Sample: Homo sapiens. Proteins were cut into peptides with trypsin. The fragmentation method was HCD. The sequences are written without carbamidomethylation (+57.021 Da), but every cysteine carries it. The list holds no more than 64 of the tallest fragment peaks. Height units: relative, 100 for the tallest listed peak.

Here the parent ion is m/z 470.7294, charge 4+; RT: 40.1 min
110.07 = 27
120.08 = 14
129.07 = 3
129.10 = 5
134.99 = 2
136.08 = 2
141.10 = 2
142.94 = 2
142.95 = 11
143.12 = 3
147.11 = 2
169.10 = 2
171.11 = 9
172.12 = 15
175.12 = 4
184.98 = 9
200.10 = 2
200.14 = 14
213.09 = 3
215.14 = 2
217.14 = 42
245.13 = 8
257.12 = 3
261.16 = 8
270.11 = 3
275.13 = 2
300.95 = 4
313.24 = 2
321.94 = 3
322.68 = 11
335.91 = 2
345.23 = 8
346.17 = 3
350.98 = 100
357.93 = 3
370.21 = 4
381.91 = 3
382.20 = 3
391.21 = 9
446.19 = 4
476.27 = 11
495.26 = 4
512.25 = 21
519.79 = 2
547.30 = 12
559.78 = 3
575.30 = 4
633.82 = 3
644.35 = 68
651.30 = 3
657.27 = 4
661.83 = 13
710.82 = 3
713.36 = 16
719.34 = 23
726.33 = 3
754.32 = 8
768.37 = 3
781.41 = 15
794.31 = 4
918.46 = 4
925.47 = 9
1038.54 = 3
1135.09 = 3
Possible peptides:
  MLTPN(deam)GFEAHHPAMLGR | 99%
Chemical formula: C82H126N24O23S2; Intensity explained: 54%; Protein match: Hepatocyte nuclear factor 6 (ONECUT1, Q9UBC0); Order not shown by the fragments: M1-L2, G6-F7, A9-H10, L15-G16
Ions assigned:
H immonium: 110.07
F immonium: 120.08
int. PA-CO: 141.10
int. LG-CO: 143.12
int. PA: 169.10
int. LG: 171.11
y_1: 175.12
int. PN(deam): 213.09
int. LT: 215.14
a_2: 217.14
b_2: 245.13
int. PN(deam)G: 270.11
int. HH: 275.13
y_6++: 322.68
y_3: 345.23
y_7++: 391.21
y_4: 476.27
y_9++: 495.26
y_14+++: 512.25
y_5: 547.30
y_10++: 559.78
y_6: 644.35
y_12++: 661.83
y_13-NH3++: 710.82
y_13++: 719.34
y_7: 781.41